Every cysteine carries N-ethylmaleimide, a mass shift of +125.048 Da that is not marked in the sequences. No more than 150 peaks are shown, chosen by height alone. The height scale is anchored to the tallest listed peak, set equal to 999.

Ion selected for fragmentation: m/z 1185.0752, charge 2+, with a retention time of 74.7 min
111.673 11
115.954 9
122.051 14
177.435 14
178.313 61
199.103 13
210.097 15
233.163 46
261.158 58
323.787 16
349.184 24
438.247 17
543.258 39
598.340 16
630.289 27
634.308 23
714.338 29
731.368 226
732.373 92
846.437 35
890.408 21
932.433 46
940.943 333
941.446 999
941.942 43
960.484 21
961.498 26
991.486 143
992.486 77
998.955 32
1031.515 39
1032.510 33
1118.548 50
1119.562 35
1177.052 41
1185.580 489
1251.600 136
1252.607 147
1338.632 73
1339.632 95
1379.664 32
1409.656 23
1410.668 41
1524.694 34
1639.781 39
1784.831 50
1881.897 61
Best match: LFLDPPYNASPYPYPPSTSSR
Estimated confidence: 99%
Modifications: none; Theoretical neutral mass: 2368.1376 Da; Mass error: -0.7 ppm; Share of listed intensity explained: 46%; Bond coverage: 10 of 20; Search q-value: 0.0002; Protein: VLRF1 domain-containing protein (FGENESH: predicted gene_16.80, A0A0K3CQB2); Position in protein: 530-550
Fragment assignments: 233.16 a2, 261.16 b2, 349.18 y3, 543.26 PPYNA internal, 630.29 PPYNAS internal, 634.31 y6, 714.34 y7-NH3, 731.37 y7, 732.37 y7 isotope, 846.44 b7, 932.43 y17-NH3++, 940.94 y17++, 960.48 b8, 991.49 y9, 992.49 y9 isotope, 1031.52 b9, 1032.51 b9 isotope, 1118.55 b10, 1251.60 y11, 1252.61 y11 isotope, 1338.63 y12, 1339.63 y12 isotope, 1409.66 y13

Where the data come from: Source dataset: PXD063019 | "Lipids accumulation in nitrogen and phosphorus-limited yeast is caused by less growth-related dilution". Species listed for the study: Yarrowia lipolytica and Rhodotorula toruloides. Sample conditions: strain: IFO0880; material: cells; method: label-free data-dependent acquisition, Orbitrap Fusion Lumos. The sample was digested using trypsin. The technique used to fragment the peptides was HCD.